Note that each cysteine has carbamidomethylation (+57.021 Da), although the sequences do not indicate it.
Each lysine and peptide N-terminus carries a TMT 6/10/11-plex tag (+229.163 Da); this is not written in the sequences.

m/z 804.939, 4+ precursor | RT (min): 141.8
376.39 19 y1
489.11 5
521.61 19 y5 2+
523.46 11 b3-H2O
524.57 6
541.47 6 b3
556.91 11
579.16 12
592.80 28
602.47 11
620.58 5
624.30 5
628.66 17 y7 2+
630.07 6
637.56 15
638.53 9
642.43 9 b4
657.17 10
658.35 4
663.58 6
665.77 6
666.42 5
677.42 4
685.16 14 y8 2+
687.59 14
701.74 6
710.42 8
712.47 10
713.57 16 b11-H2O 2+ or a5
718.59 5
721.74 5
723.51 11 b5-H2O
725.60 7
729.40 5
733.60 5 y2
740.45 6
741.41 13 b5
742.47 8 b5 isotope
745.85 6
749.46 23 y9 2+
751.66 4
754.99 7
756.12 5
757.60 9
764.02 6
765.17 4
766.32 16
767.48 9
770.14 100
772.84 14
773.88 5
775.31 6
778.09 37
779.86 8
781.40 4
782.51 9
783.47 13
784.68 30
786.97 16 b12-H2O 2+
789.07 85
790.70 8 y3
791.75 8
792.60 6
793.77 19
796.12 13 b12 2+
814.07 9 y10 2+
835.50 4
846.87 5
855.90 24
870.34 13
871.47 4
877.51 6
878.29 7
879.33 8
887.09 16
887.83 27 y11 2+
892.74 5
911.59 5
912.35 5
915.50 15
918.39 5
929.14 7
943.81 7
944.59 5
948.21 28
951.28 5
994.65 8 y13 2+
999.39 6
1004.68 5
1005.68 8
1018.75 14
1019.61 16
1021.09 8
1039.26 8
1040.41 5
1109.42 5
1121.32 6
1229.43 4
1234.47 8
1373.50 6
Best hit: VLVTVEEDDTIM[Oxidation]EELVDNHGKK
Reliability: 99%
Modified residues: oxidation on M12 | Share of listed intensity explained: 22% | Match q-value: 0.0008 | Protein: N-acetylneuraminate-9-phosphate synthase (NANS, Q9NR45) | Organism: Homo sapiens | Measured neutral mass: 3215.727 Da

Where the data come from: The sample under study is from Homo sapiens. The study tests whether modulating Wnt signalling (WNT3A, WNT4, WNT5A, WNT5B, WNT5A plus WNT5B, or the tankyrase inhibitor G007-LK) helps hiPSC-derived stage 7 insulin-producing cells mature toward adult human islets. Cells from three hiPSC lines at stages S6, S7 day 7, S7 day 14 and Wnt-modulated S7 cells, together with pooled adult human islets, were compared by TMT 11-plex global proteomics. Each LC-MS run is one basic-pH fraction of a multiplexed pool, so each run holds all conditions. Recorded for this sample: run type: fraction series; material: hiPSC-derived pancreatic endocrine cells and adult pancreatic islets (mixed in TMT pool); extract: basic pH reversed-phase peptide fraction. enzyme=trypsin. Instrument and fragmentation method: Orbitrap Fusion, CID. MS2 resolution: low (0.5 m/z tolerance).